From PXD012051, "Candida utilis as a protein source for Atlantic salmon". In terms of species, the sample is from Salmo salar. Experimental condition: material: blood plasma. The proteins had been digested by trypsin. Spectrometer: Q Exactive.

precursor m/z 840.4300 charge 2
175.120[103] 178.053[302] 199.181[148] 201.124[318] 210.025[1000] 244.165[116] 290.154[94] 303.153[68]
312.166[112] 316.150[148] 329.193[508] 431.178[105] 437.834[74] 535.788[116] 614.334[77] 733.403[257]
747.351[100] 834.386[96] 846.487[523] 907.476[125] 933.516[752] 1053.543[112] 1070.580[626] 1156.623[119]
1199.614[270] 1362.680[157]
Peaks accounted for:
m/z 175.120: y1 +R
m/z 329.193: y3 +PG
m/z 733.403: y6 +YLQ
m/z 846.487: y7 +L
m/z 933.516: y8 +S
m/z 1070.580: y9 +H
m/z 535.788: y9++
m/z 1199.614: y10 +E
m/z 1362.680: y11 +Y
m/z 747.351: b6
m/z 834.386: b7 +S
m/z 312.166: y3-NH3
m/z 1053.543: y9-NH3
m/z 201.124: internal-SL
Match: LGFYEHSLYLQPGR (confidence 0.99)
Modifications: none
Precursor error: -0.8 ppm
Share of listed intensity explained: 63%
Protein match: Inter-alpha-trypsin inhibitor heavy chain H2 (LOC106609267, A0A1S3SG78)
Species: Salmo salar
Order not shown by the fragments: L1-F3, Y9-Q11, P12-G13